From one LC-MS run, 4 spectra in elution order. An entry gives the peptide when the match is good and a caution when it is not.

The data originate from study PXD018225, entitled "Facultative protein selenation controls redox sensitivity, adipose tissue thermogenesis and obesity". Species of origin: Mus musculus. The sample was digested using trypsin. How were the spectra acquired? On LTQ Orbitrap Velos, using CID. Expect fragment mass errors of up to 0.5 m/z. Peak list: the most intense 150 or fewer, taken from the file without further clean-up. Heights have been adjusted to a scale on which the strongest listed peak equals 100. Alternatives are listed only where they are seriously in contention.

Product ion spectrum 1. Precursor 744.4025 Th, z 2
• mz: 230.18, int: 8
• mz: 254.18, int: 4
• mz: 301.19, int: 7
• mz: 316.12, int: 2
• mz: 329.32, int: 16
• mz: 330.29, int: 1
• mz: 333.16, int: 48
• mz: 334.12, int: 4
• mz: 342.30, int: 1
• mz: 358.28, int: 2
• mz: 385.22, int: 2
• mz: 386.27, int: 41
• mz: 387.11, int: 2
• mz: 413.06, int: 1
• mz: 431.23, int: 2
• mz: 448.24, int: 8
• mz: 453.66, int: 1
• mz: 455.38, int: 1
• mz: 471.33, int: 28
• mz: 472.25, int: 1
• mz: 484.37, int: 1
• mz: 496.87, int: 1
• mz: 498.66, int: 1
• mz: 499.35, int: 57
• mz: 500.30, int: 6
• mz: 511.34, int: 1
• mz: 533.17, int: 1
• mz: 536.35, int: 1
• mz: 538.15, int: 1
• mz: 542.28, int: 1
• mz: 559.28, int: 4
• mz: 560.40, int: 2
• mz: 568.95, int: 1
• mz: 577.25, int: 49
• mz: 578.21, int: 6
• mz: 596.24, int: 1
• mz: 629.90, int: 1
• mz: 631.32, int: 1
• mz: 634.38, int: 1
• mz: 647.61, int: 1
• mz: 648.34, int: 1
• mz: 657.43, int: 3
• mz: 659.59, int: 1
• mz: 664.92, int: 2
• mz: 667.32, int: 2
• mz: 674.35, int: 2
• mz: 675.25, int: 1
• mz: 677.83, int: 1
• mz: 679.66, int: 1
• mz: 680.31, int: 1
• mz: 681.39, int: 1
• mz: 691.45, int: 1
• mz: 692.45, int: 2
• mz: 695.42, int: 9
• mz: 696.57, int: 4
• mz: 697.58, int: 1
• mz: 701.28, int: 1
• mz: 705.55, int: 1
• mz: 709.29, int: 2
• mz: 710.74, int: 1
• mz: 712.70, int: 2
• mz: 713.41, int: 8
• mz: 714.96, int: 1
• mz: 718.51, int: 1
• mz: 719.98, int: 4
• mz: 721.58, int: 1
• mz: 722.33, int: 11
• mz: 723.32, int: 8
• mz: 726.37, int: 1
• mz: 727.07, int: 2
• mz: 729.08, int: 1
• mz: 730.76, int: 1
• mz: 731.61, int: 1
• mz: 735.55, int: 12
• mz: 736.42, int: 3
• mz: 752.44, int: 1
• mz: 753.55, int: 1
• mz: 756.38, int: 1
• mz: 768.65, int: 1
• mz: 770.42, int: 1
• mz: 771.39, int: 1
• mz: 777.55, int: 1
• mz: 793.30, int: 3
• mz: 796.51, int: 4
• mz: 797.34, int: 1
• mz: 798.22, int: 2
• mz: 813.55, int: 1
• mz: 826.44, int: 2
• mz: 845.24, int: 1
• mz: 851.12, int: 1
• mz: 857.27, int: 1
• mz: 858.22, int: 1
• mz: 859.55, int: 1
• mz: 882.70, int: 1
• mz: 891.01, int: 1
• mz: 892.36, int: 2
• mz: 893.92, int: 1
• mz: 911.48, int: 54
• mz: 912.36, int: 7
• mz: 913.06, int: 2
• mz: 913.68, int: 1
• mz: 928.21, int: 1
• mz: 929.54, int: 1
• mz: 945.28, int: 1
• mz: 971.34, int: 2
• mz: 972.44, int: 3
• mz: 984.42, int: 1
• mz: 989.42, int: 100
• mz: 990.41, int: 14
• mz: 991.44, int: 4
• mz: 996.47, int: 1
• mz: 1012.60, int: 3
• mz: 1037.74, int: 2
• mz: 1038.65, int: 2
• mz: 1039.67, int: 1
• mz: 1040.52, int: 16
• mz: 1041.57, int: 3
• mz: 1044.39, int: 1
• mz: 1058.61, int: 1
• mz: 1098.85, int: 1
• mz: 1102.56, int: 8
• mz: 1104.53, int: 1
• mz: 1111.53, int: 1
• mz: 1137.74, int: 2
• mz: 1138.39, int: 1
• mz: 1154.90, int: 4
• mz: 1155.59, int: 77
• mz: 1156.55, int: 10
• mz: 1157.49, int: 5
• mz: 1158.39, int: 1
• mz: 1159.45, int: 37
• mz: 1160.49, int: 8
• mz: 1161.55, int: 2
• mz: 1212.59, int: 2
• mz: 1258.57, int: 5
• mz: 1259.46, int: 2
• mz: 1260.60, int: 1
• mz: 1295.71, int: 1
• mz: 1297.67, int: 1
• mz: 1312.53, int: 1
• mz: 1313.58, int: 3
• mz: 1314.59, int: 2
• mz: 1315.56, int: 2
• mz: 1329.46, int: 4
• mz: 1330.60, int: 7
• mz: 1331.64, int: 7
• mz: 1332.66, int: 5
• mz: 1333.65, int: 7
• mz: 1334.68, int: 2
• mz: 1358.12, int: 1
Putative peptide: unknown
Precursor neutral mass: 1486.790 Da

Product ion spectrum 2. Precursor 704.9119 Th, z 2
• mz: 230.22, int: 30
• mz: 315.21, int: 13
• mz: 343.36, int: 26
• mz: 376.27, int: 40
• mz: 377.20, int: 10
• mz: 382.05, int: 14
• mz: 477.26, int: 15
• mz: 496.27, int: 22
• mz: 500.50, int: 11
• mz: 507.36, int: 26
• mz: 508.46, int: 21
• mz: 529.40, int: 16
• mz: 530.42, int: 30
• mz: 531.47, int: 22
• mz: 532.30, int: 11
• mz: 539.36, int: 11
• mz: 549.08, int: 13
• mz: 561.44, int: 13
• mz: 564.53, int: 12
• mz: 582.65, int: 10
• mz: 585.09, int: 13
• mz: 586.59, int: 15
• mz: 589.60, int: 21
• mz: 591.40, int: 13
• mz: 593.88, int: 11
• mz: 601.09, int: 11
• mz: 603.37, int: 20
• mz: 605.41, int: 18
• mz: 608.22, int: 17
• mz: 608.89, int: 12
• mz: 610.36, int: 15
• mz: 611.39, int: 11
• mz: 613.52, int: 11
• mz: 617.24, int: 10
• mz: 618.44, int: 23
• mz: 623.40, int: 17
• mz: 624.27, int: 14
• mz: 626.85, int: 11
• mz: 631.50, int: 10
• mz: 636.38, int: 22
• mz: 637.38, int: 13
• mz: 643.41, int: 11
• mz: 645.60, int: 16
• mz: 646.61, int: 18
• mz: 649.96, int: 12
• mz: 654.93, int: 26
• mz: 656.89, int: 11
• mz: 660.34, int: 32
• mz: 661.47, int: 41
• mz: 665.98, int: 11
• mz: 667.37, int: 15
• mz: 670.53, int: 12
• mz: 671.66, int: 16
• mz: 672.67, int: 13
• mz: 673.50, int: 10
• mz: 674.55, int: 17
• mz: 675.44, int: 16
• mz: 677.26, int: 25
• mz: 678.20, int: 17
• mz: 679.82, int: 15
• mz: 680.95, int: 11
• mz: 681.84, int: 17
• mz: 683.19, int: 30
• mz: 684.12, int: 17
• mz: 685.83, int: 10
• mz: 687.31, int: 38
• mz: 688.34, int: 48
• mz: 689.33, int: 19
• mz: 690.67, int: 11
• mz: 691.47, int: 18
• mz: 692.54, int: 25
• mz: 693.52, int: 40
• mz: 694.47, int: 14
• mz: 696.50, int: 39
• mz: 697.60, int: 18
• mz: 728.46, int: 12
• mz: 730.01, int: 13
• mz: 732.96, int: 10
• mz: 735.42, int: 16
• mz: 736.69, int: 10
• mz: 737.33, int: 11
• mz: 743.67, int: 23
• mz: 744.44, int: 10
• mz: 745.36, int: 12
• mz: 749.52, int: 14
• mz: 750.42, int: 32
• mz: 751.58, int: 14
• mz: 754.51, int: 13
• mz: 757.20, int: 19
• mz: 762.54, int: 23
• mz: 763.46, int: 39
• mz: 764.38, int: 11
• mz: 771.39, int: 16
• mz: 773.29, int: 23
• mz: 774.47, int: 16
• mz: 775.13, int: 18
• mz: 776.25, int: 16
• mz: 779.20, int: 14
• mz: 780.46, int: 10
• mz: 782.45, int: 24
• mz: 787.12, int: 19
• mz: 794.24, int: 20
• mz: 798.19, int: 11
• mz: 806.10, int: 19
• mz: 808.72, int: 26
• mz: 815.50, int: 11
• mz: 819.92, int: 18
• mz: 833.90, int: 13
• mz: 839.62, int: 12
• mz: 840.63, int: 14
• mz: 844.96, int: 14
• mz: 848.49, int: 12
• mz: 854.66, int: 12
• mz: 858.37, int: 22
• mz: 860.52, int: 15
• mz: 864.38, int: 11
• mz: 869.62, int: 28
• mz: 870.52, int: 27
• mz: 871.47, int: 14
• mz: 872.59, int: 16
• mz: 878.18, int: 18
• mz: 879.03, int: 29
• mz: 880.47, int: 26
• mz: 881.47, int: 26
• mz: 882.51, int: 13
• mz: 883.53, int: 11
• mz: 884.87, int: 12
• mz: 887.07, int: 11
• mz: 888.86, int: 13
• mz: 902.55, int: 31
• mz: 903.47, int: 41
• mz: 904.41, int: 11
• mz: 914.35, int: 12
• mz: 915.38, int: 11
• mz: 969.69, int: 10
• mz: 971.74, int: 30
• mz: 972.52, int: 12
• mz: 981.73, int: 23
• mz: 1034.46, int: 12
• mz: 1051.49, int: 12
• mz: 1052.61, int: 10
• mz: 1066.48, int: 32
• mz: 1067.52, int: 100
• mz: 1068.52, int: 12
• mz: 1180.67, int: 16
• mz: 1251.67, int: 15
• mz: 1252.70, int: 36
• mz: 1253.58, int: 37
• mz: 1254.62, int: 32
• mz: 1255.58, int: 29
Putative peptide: [TMT6plex]-IWMLEMK[TMT6plex], probability 0.70
Precursor neutral mass: 1407.809 Da
Fragment ions: 315.21 a1; 343.36 b1; 376.27 y1; 377.20 y1 isotope; 507.36 y2; 529.40 b2; 636.38 y3; 660.34 b3; 749.52 y4; 773.29 b4; 880.47 y5; 902.55 b5; 1066.48 y6

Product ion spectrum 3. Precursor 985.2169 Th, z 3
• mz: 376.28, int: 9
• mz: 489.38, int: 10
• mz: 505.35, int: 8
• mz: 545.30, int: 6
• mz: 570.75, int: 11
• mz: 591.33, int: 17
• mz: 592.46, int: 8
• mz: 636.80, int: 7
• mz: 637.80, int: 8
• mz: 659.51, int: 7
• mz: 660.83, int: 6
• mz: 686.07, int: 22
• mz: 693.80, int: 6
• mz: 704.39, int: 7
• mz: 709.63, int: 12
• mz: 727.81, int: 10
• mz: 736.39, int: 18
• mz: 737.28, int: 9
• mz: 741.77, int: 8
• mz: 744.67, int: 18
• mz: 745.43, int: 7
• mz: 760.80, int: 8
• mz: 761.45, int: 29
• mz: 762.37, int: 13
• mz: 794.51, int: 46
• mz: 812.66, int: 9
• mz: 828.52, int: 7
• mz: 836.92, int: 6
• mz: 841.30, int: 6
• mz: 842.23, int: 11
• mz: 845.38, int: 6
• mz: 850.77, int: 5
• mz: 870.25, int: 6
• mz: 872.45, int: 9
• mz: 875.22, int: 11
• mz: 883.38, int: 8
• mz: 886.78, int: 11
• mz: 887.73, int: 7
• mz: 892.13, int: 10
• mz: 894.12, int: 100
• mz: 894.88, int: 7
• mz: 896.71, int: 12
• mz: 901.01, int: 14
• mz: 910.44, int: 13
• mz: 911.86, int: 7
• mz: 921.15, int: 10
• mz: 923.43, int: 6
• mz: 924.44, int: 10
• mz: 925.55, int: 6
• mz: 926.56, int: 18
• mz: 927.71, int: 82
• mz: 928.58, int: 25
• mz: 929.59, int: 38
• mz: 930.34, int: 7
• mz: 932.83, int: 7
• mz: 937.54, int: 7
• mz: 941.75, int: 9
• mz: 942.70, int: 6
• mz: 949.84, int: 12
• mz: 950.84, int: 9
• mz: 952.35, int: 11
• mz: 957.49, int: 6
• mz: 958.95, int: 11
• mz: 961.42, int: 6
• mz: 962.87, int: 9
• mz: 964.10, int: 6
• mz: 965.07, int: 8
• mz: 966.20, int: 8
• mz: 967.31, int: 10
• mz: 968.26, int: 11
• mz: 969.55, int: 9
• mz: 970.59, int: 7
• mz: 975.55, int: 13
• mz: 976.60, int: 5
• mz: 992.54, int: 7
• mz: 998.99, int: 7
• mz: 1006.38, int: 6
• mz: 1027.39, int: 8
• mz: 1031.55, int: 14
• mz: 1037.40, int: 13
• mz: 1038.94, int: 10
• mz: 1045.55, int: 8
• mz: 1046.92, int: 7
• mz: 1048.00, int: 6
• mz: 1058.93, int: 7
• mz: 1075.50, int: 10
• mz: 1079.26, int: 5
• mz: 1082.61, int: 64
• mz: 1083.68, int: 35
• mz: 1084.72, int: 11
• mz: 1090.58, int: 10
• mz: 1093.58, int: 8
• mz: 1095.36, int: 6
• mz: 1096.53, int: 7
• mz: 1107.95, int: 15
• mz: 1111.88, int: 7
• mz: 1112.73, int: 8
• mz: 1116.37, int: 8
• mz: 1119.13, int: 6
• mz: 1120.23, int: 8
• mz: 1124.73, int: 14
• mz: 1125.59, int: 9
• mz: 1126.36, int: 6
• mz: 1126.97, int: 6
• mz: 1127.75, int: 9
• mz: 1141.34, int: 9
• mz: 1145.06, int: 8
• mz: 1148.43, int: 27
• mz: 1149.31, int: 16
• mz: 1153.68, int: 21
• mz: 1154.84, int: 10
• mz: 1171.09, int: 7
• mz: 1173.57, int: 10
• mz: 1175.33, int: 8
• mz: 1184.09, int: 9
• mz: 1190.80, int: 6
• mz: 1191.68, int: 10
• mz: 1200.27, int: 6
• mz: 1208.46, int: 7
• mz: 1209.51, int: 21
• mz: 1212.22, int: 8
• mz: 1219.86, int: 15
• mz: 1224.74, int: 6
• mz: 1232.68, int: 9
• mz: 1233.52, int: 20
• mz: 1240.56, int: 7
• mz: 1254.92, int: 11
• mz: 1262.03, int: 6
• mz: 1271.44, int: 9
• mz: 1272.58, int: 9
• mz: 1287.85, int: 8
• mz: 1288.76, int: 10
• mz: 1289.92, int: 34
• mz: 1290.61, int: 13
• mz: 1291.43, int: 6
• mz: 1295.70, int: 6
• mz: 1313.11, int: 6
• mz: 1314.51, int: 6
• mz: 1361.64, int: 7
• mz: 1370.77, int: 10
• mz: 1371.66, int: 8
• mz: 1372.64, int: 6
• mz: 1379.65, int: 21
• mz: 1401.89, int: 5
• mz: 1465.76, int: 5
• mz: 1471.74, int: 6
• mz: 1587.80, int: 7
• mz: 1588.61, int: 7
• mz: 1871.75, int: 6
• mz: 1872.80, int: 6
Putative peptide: [Acetyl]-ASEK[TMT6plex]PQDLMVTC[Nethylmaleimide]TAPVNIAVIK[TMT6plex], probability 0.99
Matched intensity: 27%
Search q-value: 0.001
Precursor neutral mass: 2952.629 Da
Fragment ions: 376.28 y1; 489.38 y2; 570.75 b8++; 659.51 y4; 686.07 b10++; 736.39 b11++; 842.23 y13++; 886.78 y6; 887.73 y6 isotope; 892.13 b13-H2O++; 901.01 b13++; 927.71 b14-H2O++; 1027.39 b7; 1082.61 y8; 1083.68 y8 isotope; 1148.43 b18++; 1153.68 y9; 1154.84 y9 isotope; 1184.09 b19++; 1233.52 b20++; 1254.92 y10; 1289.92 b21++; 1370.77 b10; 1371.66 b10 isotope; 1471.74 b11

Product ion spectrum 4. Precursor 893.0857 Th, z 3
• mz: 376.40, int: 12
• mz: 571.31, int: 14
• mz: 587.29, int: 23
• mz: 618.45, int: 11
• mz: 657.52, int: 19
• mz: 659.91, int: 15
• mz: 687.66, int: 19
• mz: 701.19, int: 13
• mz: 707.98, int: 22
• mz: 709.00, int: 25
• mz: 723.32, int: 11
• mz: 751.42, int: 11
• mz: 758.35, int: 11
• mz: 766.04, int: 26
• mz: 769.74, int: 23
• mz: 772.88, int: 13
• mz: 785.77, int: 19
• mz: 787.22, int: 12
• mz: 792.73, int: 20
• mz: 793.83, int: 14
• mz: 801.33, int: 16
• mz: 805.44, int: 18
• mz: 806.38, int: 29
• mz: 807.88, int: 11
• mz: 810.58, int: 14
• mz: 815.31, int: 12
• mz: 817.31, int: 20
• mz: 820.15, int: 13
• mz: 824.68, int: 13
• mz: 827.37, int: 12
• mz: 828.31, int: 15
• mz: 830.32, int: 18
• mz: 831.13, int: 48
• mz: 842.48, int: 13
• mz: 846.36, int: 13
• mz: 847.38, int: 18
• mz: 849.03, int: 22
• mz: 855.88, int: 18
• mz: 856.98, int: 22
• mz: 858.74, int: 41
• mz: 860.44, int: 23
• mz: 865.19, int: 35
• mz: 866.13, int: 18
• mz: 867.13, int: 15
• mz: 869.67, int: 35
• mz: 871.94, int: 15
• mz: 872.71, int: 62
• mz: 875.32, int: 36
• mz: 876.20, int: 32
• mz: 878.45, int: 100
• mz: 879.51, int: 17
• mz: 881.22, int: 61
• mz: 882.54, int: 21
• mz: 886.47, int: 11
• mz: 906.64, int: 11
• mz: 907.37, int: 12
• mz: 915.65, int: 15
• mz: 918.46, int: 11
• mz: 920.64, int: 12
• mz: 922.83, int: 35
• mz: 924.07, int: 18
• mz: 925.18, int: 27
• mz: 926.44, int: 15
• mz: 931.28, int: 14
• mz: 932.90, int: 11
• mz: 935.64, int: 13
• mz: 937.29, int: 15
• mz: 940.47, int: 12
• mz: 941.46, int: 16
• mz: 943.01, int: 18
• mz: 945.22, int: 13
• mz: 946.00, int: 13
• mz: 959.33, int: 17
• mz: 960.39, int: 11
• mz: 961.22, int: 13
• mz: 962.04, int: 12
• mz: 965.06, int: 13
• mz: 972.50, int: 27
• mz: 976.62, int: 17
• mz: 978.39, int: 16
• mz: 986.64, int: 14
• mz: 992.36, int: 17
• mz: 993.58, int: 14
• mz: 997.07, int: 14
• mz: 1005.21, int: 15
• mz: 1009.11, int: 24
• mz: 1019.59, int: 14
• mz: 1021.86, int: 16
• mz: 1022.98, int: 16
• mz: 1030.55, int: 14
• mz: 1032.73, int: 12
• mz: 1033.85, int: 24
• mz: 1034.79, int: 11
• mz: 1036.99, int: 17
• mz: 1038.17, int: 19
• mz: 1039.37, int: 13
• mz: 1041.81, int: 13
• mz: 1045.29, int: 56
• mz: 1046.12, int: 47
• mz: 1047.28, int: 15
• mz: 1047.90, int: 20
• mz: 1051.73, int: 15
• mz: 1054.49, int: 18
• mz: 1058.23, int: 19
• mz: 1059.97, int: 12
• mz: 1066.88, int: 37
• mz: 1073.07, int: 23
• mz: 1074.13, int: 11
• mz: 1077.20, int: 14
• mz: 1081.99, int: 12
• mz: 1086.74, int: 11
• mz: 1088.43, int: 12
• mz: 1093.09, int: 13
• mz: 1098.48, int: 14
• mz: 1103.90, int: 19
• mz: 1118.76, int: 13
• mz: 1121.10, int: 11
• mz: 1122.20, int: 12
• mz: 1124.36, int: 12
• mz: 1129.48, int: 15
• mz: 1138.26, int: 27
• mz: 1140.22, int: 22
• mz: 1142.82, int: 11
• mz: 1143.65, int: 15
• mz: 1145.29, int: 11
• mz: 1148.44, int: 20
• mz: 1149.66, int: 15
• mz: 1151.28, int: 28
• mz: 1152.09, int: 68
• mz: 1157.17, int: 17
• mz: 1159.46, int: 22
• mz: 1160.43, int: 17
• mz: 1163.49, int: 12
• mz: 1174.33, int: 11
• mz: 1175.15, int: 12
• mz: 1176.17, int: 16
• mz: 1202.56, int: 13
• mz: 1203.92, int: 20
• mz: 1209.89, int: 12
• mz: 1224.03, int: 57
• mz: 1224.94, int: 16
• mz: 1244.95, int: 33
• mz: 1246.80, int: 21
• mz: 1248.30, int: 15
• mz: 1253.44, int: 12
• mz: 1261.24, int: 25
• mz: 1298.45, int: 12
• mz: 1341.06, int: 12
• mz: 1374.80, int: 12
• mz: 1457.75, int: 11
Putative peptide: no reliable match
Precursor neutral mass: 2676.235 Da